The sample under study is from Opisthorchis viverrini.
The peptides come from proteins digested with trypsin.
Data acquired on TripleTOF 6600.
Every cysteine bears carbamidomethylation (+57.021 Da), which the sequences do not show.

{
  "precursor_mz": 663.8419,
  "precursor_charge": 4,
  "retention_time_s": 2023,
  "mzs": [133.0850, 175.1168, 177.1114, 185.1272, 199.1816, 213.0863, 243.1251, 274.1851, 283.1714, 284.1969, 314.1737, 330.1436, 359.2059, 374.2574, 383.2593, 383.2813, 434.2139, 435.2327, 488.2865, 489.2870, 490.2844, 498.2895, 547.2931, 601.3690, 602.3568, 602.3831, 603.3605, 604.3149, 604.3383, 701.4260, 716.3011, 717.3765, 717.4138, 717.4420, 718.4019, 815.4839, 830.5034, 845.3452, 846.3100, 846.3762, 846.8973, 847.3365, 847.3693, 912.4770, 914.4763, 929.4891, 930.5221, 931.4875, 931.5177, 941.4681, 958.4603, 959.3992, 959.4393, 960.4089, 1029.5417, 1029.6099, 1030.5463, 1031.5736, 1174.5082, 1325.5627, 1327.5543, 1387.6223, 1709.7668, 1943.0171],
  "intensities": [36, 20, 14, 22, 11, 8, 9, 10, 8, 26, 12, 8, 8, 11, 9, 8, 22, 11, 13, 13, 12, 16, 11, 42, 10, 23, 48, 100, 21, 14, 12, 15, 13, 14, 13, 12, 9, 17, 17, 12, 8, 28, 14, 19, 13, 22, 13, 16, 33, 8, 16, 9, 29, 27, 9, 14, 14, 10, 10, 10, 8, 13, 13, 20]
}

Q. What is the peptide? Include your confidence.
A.
1. IAVVDPDPDDDEQKATIIIGLMQR | 99%

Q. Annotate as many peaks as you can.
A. y1 = 175.1168, b2 = 185.1272, b3 = 284.1969, VVD internal = 314.1737, y6++ = 359.2059, b4 = 383.2593, y3 = 434.2139, b5 = 498.2895, y4 = 547.2931, y5 = 604.3149, y6 = 717.4138, y7 = 830.5034, b16-H2O++ = 846.3762, b16-NH3++ = 846.8973, y16-H2O++ = 914.4763, b18-H2O++ = 959.4393, y18++ = 1029.5417, b16 = 1709.7668, y17 = 1943.0171

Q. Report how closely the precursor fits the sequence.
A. The theoretical m/z is 663.8442, which gives an error of -3.4 ppm.

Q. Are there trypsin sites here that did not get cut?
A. 1, after K14.

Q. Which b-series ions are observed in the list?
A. b2, b3, b4, b5 and b16.